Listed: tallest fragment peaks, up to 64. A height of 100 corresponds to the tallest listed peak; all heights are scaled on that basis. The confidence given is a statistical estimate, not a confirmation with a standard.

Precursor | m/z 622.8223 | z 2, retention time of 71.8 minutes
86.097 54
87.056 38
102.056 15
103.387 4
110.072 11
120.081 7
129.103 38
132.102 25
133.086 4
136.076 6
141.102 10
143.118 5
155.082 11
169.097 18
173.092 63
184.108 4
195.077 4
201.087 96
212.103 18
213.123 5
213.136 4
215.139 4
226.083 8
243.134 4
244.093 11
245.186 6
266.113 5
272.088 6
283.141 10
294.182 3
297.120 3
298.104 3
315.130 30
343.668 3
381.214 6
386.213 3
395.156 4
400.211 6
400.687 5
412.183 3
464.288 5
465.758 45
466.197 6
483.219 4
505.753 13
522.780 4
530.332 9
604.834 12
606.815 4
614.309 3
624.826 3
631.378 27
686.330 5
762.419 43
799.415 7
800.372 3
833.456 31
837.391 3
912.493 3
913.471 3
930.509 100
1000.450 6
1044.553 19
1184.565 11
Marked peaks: 86.10 = imm L/I, 87.06 = imm N, 102.06 = imm E, 132.10 = y1, 141.10 = int(PA-CO), 169.10 = int(PA), 173.09 = a2, 184.11 = int(NP-CO), 201.09 = b2, 212.10 = int(NP), 215.14 = int(EL-CO), 226.08 = int(EN-H2O), 243.13 = int(EL), 244.09 = int(EN), 245.19 = y2, 283.14 = int(NPA), 297.12 = b3-H2O, 298.10 = b3-NH3, 315.13 = b3, 395.16 = b4-NH3, 412.18 = b4, 465.76 = y8++, 466.20 = b5-NH3, 483.22 = b5, 522.78 = y9++, 530.33 = y4, 614.31 = precursor-NH3++, 631.38 = y5, 686.33 = int(PAMTRE), 762.42 = y6, 833.46 = y7, 912.49 = y8-H2O, 930.51 = y8, 1000.45 = b9, 1044.55 = y9
Candidate peptides: {"AENPAMTRELL": 0.99}
Mods: none
Monoisotopic mass: 1243.6231 Da
Mass error: +5.6 ppm
Share of listed intensity explained: 78%
Bonds covered: 8 of 10
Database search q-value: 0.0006
Taxon: Homo sapiens

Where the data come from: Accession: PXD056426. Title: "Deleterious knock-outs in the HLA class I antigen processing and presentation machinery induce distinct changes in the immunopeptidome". Source organism: Homo sapiens. Sample details: strain: HAP1; material: cultured cells; extract: HLA class I immunopeptides (W6/32 immunoprecipitation). Data were acquired on peptides that had not been treated with a protease. Precursors were fragmented using HCD; instrument: Q Exactive HF.